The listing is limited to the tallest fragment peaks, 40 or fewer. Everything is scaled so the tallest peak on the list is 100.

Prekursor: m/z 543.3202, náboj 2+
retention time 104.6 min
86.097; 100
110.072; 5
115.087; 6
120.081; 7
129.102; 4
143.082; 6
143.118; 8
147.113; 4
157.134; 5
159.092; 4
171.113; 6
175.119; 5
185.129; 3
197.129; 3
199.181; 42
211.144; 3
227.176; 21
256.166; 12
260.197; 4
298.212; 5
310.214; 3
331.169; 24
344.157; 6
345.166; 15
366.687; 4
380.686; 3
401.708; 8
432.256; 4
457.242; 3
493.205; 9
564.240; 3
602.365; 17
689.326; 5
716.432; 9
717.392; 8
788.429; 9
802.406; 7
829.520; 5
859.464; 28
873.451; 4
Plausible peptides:
#1 LLAADGLLGSR (prob. 0.99)
Elemental formula: C47H84N14O15
Calculated mass: 1084.6241 Da
Bonds covered: 6 of 10
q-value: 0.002
Organism: Caenorhabditis elegans
Order not fixed by the main ion series: G6-L7, L8-S10
Matched peaks:
86.097 Imm-L/I
199.181 a2
859.464 y9
227.176 b2
602.365 y6
256.166 int(LAA)
788.429 y8
143.118 int(GL-CO)
717.392 y7
143.082 int(AA)
115.087 int(AA-CO)
171.113 int(GL)
298.212 b3
175.119 y1
157.134 int(LA-CO)
432.256 y4
185.129 int(LA)

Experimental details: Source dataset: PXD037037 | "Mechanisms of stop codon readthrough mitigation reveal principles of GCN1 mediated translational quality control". The study's record names Caenorhabditis elegans and Homo sapiens. The digesting enzyme was trypsin. Peptides were fragmented with HCD and the spectra were recorded on Q Exactive HF.